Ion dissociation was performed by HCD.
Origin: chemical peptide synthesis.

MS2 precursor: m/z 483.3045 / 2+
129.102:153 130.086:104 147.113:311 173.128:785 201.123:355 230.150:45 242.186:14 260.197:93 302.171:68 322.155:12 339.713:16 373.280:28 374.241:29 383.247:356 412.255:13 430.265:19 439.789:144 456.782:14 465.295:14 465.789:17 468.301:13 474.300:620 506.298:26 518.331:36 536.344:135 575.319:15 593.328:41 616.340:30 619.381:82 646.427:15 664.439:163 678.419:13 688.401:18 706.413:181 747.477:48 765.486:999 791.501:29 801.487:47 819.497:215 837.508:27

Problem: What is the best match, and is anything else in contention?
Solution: SLTKYLLK - 0.99

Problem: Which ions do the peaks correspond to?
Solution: 129.102 [y1-H2O]; 130.086 [y1-NH3]; 147.113 [y1]; 173.128 [a2]; 201.123 [b2]; 230.150 [int TK]; 242.186 [y2-H2O]; 260.197 [y2]; 302.171 [b3]; 373.280 [y3]; 374.241 [y6-H2O 2+]; 383.247 [y6 2+]; 412.255 [b4-H2O]; 430.265 [b4]; 439.789 [y7 2+]; 474.300 [prec-H2O 2+]; 506.298 [int LTKY]; 518.331 [y4-H2O]; 536.344 [y4]; 575.319 [b5-H2O]; 593.328 [b5]; 664.439 [y5]; 678.419 [a6]; 688.401 [b6-H2O]; 706.413 [b6]; 747.477 [y6-H2O]; 765.486 [y6]; 791.501 [a7]; 801.487 [b7-H2O]; 819.497 [b7]

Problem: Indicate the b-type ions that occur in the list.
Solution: b2, b3, b4, b5, b6 and b7.